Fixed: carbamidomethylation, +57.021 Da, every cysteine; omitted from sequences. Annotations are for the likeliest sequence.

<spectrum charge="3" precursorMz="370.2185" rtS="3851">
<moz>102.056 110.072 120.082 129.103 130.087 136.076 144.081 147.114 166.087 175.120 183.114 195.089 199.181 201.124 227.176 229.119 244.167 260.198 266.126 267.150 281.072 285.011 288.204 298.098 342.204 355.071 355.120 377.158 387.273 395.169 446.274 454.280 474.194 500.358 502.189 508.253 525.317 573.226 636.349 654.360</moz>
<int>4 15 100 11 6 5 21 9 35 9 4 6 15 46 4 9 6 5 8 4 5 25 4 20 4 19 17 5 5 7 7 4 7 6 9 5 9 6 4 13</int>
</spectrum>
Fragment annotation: 102.056 [E immonium]; 110.072 [H immonium]; 129.103 [y1-18]; 130.087 [y1-17]; 147.114 [y1]; 199.181 [a2]; 227.176 [b2]; 260.198 [y2]; 342.204 [b3]; 454.280 [y4]; 525.317 [y5]; 636.349 [y6-18]; 654.360 [y6]
Call: LLDIEAGHIK
Posterior probability: 0.99
Formula: C50H85N13O15
Calculated mass: 1107.6288 Da
Matched intensity: 20%
Cleavages seen: 7 of 9
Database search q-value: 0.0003
Precursor neutral mass: 1107.634 Da

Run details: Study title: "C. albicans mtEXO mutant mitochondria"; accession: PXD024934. In terms of species, the sample is from Candida albicans. Experimental condition: material: isolated mitochondria; extract: FASP trypsin digest. The proteins underwent trypsin digestion. Instrument and fragmentation method: LTQ Orbitrap Elite, HCD.